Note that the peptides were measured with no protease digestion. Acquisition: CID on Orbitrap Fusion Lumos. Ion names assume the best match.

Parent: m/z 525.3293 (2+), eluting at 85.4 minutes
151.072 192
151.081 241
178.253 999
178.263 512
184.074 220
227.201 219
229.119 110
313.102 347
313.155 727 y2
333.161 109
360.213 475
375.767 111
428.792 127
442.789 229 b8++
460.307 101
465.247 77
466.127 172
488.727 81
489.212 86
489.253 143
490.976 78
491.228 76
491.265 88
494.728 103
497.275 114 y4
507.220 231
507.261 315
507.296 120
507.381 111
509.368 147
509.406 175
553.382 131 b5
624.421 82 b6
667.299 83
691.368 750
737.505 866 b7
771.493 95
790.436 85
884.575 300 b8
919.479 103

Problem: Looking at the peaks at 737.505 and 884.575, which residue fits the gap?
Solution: A gap of 147.070 fits phenylalanine (F), residue mass 147.068.

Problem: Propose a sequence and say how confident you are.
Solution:
1. VARLIAIFF, 0.98
Probably mixed in: TETVFIVEI, charge 2, m/z 525.79; its peaks: y3 360.21, b6 691.37, b7 790.44, b8 919.48